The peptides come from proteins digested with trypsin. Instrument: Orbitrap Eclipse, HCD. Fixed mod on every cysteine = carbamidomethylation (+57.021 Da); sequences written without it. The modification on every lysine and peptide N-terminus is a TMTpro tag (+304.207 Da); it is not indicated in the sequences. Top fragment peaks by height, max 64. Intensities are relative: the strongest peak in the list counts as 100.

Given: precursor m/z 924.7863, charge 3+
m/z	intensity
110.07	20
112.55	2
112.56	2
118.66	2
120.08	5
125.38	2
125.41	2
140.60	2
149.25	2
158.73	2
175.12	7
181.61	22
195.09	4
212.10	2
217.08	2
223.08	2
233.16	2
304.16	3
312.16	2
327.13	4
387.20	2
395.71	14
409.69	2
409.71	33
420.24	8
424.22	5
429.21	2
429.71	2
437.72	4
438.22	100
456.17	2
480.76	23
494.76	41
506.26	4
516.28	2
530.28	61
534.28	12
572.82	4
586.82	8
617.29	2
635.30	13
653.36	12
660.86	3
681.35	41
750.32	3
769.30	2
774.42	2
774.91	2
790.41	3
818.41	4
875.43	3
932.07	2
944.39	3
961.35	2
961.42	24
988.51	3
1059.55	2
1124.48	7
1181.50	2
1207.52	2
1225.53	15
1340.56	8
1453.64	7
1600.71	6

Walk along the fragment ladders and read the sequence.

Neutral precursor mass: 2771.337 Da, from m/z 924.7863 at charge 3+.

Beginning at water plus a proton (19.018), read the y ions from the C-terminus:
y1 175.12: +156.10 = R
y2 304.16: +129.04 = E
y4 506.26: +202.10 = perhaps T + T
y5 635.30: +129.04 = E
y6 750.32: +115.02 = D
y8 961.42: +211.10 = a gap that could be N + P
y9 1124.48: +163.06 = Y
y10 1225.53: +101.05 = T
y11 1340.56: +115.03 = D
y12 1453.64: +113.08 = L/I
y13 1600.71: +147.07 = F
Subtracting the last y ion from MH+: 1171.63 = a stretch that the mass alone does not identify

b ladder as read from the N-terminus, with a proton (1.007) as the base:
b1 420.24: +419.23 = D with the terminal +304.21
b2 534.28: +114.04 = N
b3 681.35: +147.07 = F
b4 818.41: +137.06 = H
b5 875.43: +57.02 = G
b6 988.51: +113.08 = L/I
b7 1059.55: +71.04 = A

From b 1059.55, y 1600.71 and the neutral mass: 113.09 = L/I

Combined: DNFHGLALFLDTY(211.10 Da)DE(202.10 Da)ER. These steps give only the mass of each gap. I and L are not distinguished.

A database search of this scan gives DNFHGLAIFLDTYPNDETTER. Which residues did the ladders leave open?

211.10: PN, 211.096 by calculation
202.10: TT, 202.095 by calculation
Calculated mass 2771.336 Da; observed 2771.337 Da.

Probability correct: 0.99
Annotated peaks: 110.07 imm H; 120.08 imm F; 175.12 y1; 195.09 internal HG; 212.10 internal PN; 217.08 internal DT; 304.16 y2; 327.13 internal PND; 387.20 y3-H2O; 409.71 b4²⁺; 420.24 b1; 429.21 b5-H2O²⁺; 429.71 b5-NH3²⁺; 438.22 b5²⁺; 456.17 internal PNDE; 494.76 b6²⁺; 506.26 y4; 530.28 b7²⁺; 534.28 b2; 586.82 b8²⁺; 617.29 y5-H2O; 635.30 y5; 653.36 a3; 681.35 b3; 750.32 y6; 774.42 b11²⁺; 774.91 b11²⁺ 13C; 790.41 a4; 818.41 b4; 875.43 b5; 944.39 y8-NH3; 961.42 y8; 988.51 b6; 1059.55 b7; 1124.48 y9; 1207.52 y10-H2O; 1225.53 y10; 1340.56 y11; 1453.64 y12; 1600.71 y13